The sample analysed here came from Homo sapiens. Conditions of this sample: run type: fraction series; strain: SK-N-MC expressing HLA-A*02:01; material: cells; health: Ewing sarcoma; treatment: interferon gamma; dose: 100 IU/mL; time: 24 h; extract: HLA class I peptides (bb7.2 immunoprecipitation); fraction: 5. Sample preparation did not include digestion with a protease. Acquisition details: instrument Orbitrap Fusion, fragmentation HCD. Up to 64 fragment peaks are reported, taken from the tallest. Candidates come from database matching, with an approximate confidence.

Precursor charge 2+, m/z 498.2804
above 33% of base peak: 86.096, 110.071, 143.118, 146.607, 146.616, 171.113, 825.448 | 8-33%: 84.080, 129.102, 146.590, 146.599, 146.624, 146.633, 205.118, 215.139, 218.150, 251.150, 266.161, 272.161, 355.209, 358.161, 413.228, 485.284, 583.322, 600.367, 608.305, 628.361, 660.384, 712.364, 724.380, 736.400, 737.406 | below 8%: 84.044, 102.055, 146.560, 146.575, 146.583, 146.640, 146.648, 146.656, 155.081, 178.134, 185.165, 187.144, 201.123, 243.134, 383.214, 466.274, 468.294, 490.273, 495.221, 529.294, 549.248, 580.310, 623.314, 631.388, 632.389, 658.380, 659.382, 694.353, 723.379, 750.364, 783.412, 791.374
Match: AVLEDLHKA
Confidence in the match: very strong
Monoisotopic mass: 994.5447 Da
Mass error: +1.5 ppm
Share of listed intensity explained: 54%
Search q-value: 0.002
From protein: Polyamine-transporting ATPase 13A3 (ATP13A3, Q9H7F0)
Stretches of unproven order: A1-V2, K8-A9
Peak labels:
mz,ion
143.118,a2
110.071,Imm-H
86.096,Imm-L/I
171.113,b2
825.448,y7
84.080,Imm-K-NH3
413.228,y7 2+
712.364,y6
266.161,HK internal
355.209,y3
218.150,y2
583.322,y5
215.139,LE-CO internal
251.150,LH internal
358.161,LED internal
694.353,y6-H2O
201.123,y2-NH3
495.221,EDLH internal
468.294,y4
243.134,LE internal
84.044,Imm-E-H2O
102.055,Imm-E